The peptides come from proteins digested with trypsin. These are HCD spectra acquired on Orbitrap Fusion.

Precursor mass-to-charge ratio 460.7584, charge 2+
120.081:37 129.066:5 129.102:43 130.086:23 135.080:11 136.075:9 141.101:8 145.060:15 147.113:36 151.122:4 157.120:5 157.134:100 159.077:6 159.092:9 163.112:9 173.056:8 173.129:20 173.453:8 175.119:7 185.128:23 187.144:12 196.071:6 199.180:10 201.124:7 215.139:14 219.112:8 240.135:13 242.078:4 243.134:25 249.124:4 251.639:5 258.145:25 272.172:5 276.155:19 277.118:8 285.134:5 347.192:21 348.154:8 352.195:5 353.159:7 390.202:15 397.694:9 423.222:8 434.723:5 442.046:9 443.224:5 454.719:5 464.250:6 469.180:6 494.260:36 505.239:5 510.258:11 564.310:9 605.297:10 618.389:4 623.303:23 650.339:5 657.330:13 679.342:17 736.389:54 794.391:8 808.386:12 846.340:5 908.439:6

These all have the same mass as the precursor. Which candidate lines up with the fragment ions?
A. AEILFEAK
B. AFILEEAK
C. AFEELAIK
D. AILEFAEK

D
How many b and y ions does each candidate match? 3 for A, 3 for B, 3 for C and 7 for D.

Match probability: 0.99
Interpreted peaks: imm. F = 120.08 | y1-H2O = 129.10 | y1-NH3 = 130.09 | y1 = 147.11 | a2 = 157.13 | b2 = 185.13 | internal LE-CO = 215.14 | internal FA = 219.11 | internal LE = 243.13 | internal EF-CO = 249.12 | y2-H2O = 258.15 | y2 = 276.16 | internal EF = 277.12 | y3 = 347.19 | internal EFA = 348.15 | internal LEF = 390.20 | y4 = 494.26 | y5-H2O = 605.30 | y5 = 623.30 | y6 = 736.39